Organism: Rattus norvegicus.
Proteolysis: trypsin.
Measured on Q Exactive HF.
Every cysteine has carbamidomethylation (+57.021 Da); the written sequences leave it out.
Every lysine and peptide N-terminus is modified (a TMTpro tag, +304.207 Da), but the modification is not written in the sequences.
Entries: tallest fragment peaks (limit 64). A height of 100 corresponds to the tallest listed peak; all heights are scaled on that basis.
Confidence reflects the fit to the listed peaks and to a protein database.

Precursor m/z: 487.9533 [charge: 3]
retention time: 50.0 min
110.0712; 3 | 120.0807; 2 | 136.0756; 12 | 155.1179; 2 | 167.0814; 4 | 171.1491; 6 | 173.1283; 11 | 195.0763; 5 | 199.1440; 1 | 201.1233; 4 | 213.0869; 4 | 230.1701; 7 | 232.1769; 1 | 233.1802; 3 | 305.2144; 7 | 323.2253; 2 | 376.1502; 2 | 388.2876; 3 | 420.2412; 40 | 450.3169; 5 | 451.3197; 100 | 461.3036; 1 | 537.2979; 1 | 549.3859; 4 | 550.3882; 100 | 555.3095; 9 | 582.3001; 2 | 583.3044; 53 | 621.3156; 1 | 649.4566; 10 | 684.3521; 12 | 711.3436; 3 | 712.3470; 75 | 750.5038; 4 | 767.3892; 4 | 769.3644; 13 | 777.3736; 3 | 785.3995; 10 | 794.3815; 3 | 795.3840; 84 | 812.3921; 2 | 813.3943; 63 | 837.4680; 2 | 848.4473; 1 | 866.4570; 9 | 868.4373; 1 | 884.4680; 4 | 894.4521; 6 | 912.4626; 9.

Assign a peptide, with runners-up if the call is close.
1. DYETVVK (prob. 99%)

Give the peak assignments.
451.3197 y1 | 550.3882 y2 | 795.3840 b4-H2O | 712.3470 b3 | 813.3943 b4 | 583.3044 b2 | 420.2412 b1 | 684.3521 a3 | 136.0756 imm(Y) | 173.1283 internal TV-CO | 785.3995 a4 | 649.4566 y3 | 555.3095 a2 | 912.4626 b5 | 305.2144 tag ion | 894.4521 b5-H2O | 171.1491 internal VV-CO | 884.4680 a5 | 201.1233 internal TV | 750.5038 y4 | 199.1440 internal VV

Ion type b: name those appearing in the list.
b1, b2, b3, b4 and b5.

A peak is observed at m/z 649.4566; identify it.
You are looking at y3 at m/z 649.4566, which corresponds to the last 3 residues (VVK), charge 1+.